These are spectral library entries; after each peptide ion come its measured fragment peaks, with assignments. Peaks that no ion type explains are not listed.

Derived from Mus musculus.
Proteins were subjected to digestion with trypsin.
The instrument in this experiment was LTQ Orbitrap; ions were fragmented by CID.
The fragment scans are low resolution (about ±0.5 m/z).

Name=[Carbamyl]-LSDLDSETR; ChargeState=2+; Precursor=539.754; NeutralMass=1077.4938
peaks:
276.18, 10% "y2"
472.06, 15% "b4"
473.12, 3% "b4 isotope"
492.34, 6% "y4"
530.62, 100% "p-H2O(2+)"
607.21, 38% "y5"
608.41, 3% "y5 isotope"
720.35, 6% "y6"
835.45, 11% "y7"
922.40, 30% "y8"
Estimated probability: 0.90

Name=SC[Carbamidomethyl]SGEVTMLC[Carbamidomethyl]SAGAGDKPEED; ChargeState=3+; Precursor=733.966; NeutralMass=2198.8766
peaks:
489.18, 73% "y4"
617.45, 25% "y5"
620.09, 43% "b6"
621.14, 12% "b6 isotope"
642.36, 16% "b12(2+)"
670.80, 16% "b13(2+)"
697.28, 22% "b14-H2O(2+)"
706.39, 98% "b14(2+)"
721.26, 29% "b7"
789.30, 54% "y7"
790.22, 11% "y7 isotope"
791.14, 19% "y15(2+)"
792.42, 16% "b16(2+)"
840.52, 10% "y16(2+)"
852.25, 36% "b8"
856.51, 63% "b17(2+)"
860.44, 14% "y8"
917.55, 20% "y9"
965.30, 23% "b9"
969.58, 58% "b19(2+)"
1025.04, 28% "b20-H2O(2+)"
1034.35, 100% "b20(2+)"
Estimated probability: 0.99